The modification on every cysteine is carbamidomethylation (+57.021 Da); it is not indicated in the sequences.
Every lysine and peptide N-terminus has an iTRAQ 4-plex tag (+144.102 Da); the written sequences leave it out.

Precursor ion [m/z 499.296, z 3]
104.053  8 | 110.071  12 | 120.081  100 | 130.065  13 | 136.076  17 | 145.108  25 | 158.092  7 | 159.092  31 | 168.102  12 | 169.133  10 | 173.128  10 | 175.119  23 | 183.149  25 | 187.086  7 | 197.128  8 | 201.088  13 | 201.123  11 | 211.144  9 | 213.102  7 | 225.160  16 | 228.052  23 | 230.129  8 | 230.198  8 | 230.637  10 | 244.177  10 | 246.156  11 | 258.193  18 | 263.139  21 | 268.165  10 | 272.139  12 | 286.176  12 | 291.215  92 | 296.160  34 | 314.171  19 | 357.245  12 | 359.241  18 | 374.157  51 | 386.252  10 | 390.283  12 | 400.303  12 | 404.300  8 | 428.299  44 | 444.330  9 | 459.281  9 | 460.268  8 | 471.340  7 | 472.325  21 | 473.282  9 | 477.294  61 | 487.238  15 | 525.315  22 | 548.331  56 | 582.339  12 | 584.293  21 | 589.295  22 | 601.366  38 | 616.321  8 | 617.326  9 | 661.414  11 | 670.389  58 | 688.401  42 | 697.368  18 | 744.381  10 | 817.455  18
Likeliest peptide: ITLESFLAWK 99%
Molecular formula: C67[13C]6H114N14[15N]2O17
Calculated monoisotopic mass: 1494.8690 Da
Protein's organism: Mus musculus
Precursor neutral mass: 1494.866 Da
Residues the ladder does not order: none
Assigned peaks:
y1 +K 291.215
y2 +W 477.294
y3 +A 548.331
y4 +L 661.414
b1 +I 258.193
b2 +T 359.241
b3 +L 472.325
b4 +E 601.366
b5 +S 688.401
y2-H2O 459.281
y2-NH3 460.268
y2-NH3++ 230.637
b5-H2O 670.389
b6-H2O 817.455
a1 230.198
a3 444.330
imm F 120.081
imm W 159.092
tag ion 145.108

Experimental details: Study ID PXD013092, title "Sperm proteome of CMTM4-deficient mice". Derived from Mus musculus. Proteolysis: trypsin. Tandem mass spectra were obtained on Q Exactive.